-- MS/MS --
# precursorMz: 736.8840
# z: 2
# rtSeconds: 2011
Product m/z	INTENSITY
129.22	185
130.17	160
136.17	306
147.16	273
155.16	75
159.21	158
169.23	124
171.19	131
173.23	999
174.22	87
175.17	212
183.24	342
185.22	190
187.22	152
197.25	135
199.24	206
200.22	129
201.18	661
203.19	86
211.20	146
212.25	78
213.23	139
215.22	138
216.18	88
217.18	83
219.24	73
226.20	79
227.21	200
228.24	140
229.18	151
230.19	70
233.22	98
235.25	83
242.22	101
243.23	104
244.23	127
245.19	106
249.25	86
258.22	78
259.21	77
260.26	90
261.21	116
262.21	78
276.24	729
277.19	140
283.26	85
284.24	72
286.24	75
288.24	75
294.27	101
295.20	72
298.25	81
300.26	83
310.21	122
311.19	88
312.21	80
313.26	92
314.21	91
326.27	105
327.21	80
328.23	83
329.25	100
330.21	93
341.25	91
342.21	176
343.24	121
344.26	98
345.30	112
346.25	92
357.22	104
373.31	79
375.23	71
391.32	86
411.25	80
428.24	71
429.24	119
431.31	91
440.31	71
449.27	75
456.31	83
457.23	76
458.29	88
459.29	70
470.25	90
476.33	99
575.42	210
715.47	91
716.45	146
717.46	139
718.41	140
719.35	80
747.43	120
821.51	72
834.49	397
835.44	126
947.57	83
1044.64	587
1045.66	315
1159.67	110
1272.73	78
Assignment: TVLDPISGDLADTR
Estimated confidence: confident, 99%
Next best: n/a
PTMs: none
Molecular formula: C62H105N17O24
Theoretical neutral mass: 1471.7518 Da
Precursor error: +1.1 ppm
Precursor neutral mass: 1471.753 Da
Ions assigned: a2 173.23, y1 175.17, b2-H2O 183.24, b2 201.18, y2-H2O 258.22, y2 276.24, a3 286.24, y3-H2O 373.31, y3 391.32, b4-H2O 411.25, b4 429.24, y5 575.42, y7 747.43, y8 834.49, y8 M+1 835.44, y9 947.57, y10 1044.64, y10 M+1 1045.66, y11 1159.67, y12 1272.73

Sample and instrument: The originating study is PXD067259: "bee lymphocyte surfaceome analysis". The sample was obtained from Apis mellifera. Conditions of this sample: material: hemocytes; extract: cell-surface tryptic shaving peptides. Protease for the digest: trypsin. Fragmentation: HCD; instrument: Orbitrap Exploris 240. Fragments were measured at unit resolution, so match them within 0.5 m/z.